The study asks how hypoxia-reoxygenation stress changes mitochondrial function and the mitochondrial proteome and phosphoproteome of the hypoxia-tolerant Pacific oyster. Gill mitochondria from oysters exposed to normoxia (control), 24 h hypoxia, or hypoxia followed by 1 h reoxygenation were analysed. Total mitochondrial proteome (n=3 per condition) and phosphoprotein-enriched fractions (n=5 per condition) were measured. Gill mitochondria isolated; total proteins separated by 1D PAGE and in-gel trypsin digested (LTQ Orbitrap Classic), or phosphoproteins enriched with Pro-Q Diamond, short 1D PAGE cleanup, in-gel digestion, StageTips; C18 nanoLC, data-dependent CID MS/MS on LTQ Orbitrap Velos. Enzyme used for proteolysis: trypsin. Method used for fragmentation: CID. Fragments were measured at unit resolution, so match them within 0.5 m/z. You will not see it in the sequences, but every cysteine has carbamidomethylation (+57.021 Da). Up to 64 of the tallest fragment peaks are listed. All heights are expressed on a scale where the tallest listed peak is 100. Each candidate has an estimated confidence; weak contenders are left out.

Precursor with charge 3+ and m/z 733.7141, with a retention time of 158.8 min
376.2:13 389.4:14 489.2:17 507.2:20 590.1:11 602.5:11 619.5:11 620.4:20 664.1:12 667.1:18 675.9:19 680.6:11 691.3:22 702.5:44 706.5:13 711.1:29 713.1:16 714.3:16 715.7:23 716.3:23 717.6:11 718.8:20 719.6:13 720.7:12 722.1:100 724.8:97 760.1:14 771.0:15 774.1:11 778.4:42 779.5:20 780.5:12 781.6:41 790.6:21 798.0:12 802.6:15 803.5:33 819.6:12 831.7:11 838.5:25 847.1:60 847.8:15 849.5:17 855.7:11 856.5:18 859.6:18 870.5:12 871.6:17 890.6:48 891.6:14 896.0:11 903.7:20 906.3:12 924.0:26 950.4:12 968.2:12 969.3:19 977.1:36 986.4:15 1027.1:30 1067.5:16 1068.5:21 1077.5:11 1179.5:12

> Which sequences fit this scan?
NNFILQTLFSATASALSDGTK (prob. 0.99)

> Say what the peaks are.
y5	507.2
y6	620.4
y7	691.3
y8	778.4
y9	849.5
y10	950.4
y19 2+	986.4
b3	376.2
b10 2+	590.1
b16 2+	847.1
b17 2+	890.6
b20 2+	1027.1
b13-H2O 2+	702.5
b15-H2O 2+	781.6
b4 or y5-H2O	489.2
b12 2+ or y14-H2O 2+	675.9
b15 2+ or y16-H2O 2+	790.6
y8 isotope	779.5

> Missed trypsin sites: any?
No missed cleavages.